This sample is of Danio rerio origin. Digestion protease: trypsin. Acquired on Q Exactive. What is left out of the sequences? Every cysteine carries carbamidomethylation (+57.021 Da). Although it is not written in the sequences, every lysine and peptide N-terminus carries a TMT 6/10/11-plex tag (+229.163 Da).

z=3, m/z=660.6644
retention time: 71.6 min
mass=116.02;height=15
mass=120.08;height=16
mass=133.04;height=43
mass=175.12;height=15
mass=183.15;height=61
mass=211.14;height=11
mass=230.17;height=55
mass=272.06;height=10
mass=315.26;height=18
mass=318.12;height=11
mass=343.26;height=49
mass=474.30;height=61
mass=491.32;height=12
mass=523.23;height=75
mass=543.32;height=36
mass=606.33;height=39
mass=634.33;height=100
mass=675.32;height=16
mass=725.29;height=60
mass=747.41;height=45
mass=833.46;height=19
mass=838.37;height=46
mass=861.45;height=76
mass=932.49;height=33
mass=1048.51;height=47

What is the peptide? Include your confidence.
1) LMCLNAPILSDSTCR: very high

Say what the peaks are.
- imm(C(cam)), 133.04
- y1, 175.12
- internal PI-CO, 183.15
- internal PI, 211.14
- whole tag, 230.17
- a1, 315.26
- y2-NH3, 318.12
- b1, 343.26
- b2, 474.30
- y4, 523.23
- a3, 606.33
- b3, 634.33
- y6, 725.29
- b4, 747.41
- a5, 833.46
- y7, 838.37
- b5, 861.45
- b6, 932.49
- y9, 1048.51

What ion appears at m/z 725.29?
Ion y6 is the peak at m/z 725.29: the last 6 residues (SDSTCR), charge 1+.

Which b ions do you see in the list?
b1, b2, b3, b4, b5 and b6.

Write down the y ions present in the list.
y1, y4, y6, y7 and y9.